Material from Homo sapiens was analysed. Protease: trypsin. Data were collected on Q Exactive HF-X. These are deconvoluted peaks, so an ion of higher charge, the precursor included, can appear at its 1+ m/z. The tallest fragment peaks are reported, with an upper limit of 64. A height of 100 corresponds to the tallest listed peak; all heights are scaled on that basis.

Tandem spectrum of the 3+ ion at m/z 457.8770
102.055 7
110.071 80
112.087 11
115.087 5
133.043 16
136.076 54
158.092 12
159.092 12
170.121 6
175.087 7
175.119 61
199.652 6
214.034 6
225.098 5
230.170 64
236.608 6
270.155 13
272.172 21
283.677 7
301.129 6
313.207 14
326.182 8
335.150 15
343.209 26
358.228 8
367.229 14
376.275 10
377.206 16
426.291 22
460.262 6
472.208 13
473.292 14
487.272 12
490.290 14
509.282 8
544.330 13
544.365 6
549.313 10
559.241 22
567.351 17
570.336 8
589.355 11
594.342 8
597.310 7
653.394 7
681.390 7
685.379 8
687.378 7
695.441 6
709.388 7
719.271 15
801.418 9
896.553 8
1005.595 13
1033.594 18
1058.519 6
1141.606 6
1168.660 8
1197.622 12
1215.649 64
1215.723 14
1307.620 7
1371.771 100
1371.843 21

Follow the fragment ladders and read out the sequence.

Precursor record: m/z 457.8770 | charge 3+ | neutral mass 1370.609 Da.

Take water plus a proton (19.018) as the start and read the y series from the C-terminus:
y1 175.119: +156.101 = R
y2 335.150: +160.031 = C(+57.02)
y3 472.208: +137.058 = H
y4 559.241: +87.033 = S
y5 719.271: +160.030 = C(+57.02)
From the final y ion to the whole peptide (MH+): 652.35 = an unresolved gap

From the N-terminus, the b series, with one proton (1.007) as its origin:
b1 377.206: +376.199 = M(+15.99) with the terminal +229.16
b2 490.290: +113.084 = L/I

Across the two ladders, b 490.290 to the complement of y 719.271: 163.06 = Y

The matched sequence, [TMT6plex]-M[Oxidation]IYC[Carbamidomethyl]SHC[Carbamidomethyl]R, has a theoretical mass of 1370.610 Da. Telling L from I takes more than these masses.

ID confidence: near certain
What each peak is: 110.071 imm. H; 230.170 tag ion; 175.119 y1; 136.076 imm. Y; 426.291 b2-CH4SO; 559.241 y4; 377.206 b1; 133.043 imm. C(cam); 335.150 y2; 719.271 y5; 490.290 b2; 472.208 y3; 158.092 y1-NH3; 112.087 imm. R-NH3; 589.355 b3-CH4SO; 236.608 y3++